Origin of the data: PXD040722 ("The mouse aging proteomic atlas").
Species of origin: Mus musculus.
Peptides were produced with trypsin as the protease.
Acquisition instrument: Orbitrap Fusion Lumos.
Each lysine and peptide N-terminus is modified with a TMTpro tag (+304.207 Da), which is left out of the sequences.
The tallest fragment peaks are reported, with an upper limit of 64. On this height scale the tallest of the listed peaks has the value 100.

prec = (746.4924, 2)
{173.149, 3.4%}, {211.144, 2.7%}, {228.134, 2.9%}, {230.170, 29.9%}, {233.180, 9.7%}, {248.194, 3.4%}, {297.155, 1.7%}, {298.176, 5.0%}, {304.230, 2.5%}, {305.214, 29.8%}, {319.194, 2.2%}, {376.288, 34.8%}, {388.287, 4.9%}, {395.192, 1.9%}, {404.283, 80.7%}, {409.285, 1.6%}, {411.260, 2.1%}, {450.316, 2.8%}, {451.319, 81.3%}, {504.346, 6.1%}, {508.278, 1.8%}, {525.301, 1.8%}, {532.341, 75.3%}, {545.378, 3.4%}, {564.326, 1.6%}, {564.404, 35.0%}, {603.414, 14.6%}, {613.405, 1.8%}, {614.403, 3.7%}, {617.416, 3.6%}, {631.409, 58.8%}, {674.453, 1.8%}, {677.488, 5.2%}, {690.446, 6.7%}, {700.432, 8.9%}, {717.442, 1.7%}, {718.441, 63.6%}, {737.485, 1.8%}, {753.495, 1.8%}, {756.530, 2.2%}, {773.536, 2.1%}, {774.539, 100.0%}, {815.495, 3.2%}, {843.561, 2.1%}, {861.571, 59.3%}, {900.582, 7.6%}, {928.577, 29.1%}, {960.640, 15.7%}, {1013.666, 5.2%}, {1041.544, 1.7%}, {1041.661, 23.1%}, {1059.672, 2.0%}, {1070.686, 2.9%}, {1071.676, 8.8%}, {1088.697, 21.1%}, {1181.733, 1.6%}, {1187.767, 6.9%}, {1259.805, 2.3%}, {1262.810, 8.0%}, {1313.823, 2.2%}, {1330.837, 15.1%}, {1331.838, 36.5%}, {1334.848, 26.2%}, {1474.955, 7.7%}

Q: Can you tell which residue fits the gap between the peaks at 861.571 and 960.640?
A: For a gap of 99.069, the match is valine (V), with residue mass 99.068.

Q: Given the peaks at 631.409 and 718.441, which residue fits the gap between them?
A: The spacing comes out at 87.032. That corresponds to serine (S), residue mass 87.032.

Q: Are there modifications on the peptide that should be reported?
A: No, none.

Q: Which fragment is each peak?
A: 774.539 is y4, 451.319 is y1, 404.283 is b1, 532.341 is b2, 718.441 is b4, 861.571 is y5, 631.409 is b3, 564.404 is y2, 376.288 is a1, 305.214 is intact tag, 928.577 is b6, 1041.661 is b7, 1088.697 is y7, 960.640 is y6, 603.414 is a3, 700.432 is b4-H2O, 1071.676 is y7-NH3, 900.582 is a6, 690.446 is a4, 504.346 is a2, 677.488 is y3, 1013.666 is a7, 298.176 is int SPL, 815.495 is b5, 228.134 is int QV, 1070.686 is y7-H2O, 211.144 is int PL, 756.530 is y4-H2O, 843.561 is y5-H2O, 411.260 is int SPLI, 613.405 is b3-H2O, 737.485 is p-H2O++

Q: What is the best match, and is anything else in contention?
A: {"VQVSPLIK": 0.99}

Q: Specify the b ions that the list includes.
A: b1, b2, b3, b4, b5, b6 and b7.

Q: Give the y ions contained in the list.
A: y1, y2, y3, y4, y5, y6 and y7.

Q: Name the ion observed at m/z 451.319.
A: m/z 451.319 is labelled y1, which refers to the last residue (K), charge 1+.